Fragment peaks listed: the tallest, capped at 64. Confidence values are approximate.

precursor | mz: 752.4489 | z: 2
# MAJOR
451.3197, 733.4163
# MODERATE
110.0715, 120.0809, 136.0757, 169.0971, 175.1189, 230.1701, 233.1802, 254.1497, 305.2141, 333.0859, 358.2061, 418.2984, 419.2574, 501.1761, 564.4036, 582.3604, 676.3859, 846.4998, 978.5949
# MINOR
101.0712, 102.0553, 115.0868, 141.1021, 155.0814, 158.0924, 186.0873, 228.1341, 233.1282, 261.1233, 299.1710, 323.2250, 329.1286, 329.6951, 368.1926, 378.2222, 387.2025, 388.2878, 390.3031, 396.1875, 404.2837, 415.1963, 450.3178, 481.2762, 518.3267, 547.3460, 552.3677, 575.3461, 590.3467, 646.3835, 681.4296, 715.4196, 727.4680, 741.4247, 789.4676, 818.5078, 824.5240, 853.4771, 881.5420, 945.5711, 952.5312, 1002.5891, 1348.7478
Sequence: (tmtpro)-LEELYTK(tmtpro) (prob. 99%)
Molecular formula: C57[13C]14H116N10[15N]4O20
Precursor mass error: -0.6 ppm
Explained intensity: 26%
Cleavages seen: 6 of 6
Protein match: 26S proteasome non-ATPase regulatory subunit 13 (PSMD13, Q9UNM6)
Position in protein: 25-31
Species: Homo sapiens
Observed mass: 1502.883 Da
Residues whose order the peaks leave open: none
What each peak is:
mz,ion
451.3197,y1
305.2141,tag ion
418.2984,b1
676.3859,b3
136.0757,immonium Y
789.4676,b4
390.3031,a1
952.5312,b5
552.3677,y2
547.3460,b2
102.0553,immonium E

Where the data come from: Organism of origin: Homo sapiens. Digestion was done with trypsin. Note that the data were acquired on Q Exactive with HCD fragmentation.